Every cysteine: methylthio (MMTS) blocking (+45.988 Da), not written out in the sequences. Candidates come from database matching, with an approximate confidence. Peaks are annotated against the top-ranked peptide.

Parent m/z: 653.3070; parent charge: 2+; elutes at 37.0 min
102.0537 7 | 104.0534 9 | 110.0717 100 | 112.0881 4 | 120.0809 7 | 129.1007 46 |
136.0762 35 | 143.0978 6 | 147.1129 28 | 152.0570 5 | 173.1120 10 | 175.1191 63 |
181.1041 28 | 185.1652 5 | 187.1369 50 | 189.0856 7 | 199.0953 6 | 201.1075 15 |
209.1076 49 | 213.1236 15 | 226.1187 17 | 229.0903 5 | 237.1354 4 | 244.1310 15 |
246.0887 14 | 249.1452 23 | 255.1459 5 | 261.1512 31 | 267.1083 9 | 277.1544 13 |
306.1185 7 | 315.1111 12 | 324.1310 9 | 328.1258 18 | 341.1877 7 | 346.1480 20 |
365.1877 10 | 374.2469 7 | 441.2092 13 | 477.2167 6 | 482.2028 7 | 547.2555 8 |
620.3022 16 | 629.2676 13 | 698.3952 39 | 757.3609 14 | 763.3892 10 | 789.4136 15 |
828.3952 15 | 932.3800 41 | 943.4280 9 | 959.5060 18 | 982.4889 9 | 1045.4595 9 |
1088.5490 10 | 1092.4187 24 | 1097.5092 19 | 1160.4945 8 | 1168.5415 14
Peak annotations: imm H at 110.0717, y1-H2O at 129.1007, b9 at 932.3800, y2 at 261.1512, y1 at 147.1129, y10 at 1097.5092, y2-NH3 at 244.1310, y11 at 1168.5415, b6 at 629.2676, b10 at 1045.4595, y9 at 982.4889, b3 at 324.1310, y3 at 374.2469, b3-H2O at 306.1185, imm F at 120.0809, b5 at 482.2028
Interpretation: HADGTFTSDINK (0.99)
PTMs: none
Precursor error: -0.2 ppm
Cleavages seen: 8 of 11
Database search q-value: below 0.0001
Protein: Pro-glucagon (GCG, P68259)
Residues: 166-177
Precursor neutral mass: 1304.599 Da
Order not shown by the fragments: G4-T5, T7-D9
Probably co-isolated: TLCDAHTQTDR, 2+, precursor 653.78. Ions: y1 at 175.1191, y5 at 620.3022, y6 at 757.3609, y7 at 828.3952, y8 at 943.4280, y9 at 1092.4187

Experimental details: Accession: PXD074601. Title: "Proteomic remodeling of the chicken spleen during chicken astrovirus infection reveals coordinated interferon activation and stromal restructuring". The sample originates from Gallus gallus. Experimental condition: strain: specific-pathogen-free White Leghorn; material: spleen; time: 4 days post-infection. Enzyme used for proteolysis: trypsin. Instrument = Q Exactive.